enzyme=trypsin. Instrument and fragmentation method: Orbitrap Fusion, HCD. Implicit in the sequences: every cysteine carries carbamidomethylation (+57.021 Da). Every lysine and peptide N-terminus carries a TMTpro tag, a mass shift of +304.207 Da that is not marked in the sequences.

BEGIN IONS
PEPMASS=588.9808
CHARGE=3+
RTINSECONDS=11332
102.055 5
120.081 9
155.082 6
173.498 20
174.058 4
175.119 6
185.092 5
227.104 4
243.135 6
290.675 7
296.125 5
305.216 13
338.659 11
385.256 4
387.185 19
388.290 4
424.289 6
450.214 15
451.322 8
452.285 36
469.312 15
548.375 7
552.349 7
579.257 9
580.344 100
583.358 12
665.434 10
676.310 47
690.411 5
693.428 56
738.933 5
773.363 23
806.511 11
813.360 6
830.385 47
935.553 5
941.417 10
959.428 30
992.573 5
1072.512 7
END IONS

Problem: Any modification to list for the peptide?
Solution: No, nothing to report.

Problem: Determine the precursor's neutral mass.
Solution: It is 1763.921 Da, since (m/z − 1.00728) × 3 gives that value.

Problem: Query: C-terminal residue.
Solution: That is arginine (R).

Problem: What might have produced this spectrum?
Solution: FQILEGPPESMGR
Assignment confidence: 99%
Could also be: none in contention

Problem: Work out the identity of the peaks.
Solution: 102.055 = imm. E | 120.081 = imm. F | 155.082 = int. GP | 175.119 = y1 | 227.104 = int. PE | 243.135 = int. LE | 305.216 = tag ion | 338.659 = y6 2+ | 387.185 = y7 2+ | 424.289 = a1 | 450.214 = y4 | 452.285 = b1 | 552.349 = a2 | 579.257 = y5 | 580.344 = b2 | 665.434 = a3 | 676.310 = y6 | 693.428 = b3 | 773.363 = y7 | 806.511 = b4 | 813.360 = y8-NH3 | 830.385 = y8 | 935.553 = b5 | 941.417 = y9-H2O | 959.428 = y9 | 992.573 = b6 | 1072.512 = y10

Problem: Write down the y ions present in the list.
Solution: y1, y4, y5, y6, y7, y8, y9 and y10.